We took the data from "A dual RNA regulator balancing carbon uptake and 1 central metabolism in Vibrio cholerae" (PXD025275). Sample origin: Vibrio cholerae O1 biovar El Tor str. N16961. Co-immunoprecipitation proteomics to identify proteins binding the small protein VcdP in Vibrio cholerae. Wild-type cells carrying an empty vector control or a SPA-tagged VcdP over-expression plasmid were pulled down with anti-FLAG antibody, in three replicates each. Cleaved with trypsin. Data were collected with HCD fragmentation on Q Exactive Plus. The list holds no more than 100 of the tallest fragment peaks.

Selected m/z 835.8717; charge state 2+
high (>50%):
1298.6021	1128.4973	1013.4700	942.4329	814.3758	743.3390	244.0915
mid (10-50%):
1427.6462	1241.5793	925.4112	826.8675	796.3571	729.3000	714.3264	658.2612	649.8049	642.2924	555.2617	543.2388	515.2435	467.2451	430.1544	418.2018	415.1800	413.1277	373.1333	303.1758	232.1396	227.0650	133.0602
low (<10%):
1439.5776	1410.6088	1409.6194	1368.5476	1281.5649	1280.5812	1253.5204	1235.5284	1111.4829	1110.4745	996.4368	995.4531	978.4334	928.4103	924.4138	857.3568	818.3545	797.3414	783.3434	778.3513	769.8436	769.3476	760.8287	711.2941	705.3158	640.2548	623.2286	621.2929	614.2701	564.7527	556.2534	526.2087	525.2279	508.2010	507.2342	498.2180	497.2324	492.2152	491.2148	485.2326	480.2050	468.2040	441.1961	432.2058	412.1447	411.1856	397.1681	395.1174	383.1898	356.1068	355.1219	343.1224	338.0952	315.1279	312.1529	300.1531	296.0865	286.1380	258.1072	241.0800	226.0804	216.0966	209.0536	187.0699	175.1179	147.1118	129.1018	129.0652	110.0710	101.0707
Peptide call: DQEGLDAQATSHDAGR (0.99)
Calculated monoisotopic mass: 1669.7292 Da
Precursor mass error: -0.2 ppm
Explained intensity: 84%
Bond coverage: 15 of 15
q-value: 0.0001
Precursor neutral mass: 1669.729 Da
Stretches of unproven order: none
Peak annotations:
101.0707	imm(Q)
110.0710	imm(H)
129.0652	int. AG
175.1179	y1
187.0699	int. EG
216.0966	a2
226.0804	b2-H2O
227.0650	b2-NH3
232.1396	y2
244.0915	b2
258.1072	int. QE
286.1380	int. GLD
300.1531	int. EGL
303.1758	y3
315.1279	int. QEG
355.1219	b3-H2O
356.1068	b3-NH3
373.1333	b3
412.1447	b4-H2O
413.1277	b4-NH3
415.1800	int. EGLD
418.2018	y4
430.1544	b4
507.2342	y10++
515.2435	a5
525.2279	b5-H2O
526.2087	b5-NH3
543.2388	b5
555.2617	y5
564.7527	y11++
621.2929	y12++
640.2548	b6-H2O
642.2924	y6
649.8049	y13++
658.2612	b6
705.3158	y14-H2O++
711.2941	b7-H2O
714.3264	y14++
729.3000	b7
743.3390	y7
769.3476	y15-H2O++
769.8436	y15-NH3++
778.3513	y15++
797.3414	y8-NH3
814.3758	y8
826.8675	precursor-H2O++
857.3568	b8
925.4112	y9-NH3
942.4329	y9
995.4531	y10-H2O
996.4368	y10-NH3
1013.4700	y10
1128.4973	y11
1235.5284	b12-H2O
1241.5793	y12
1280.5812	y13-H2O
1281.5649	y13-NH3
1298.6021	y13
1368.5476	b13
1410.6088	y14-NH3
1427.6462	y14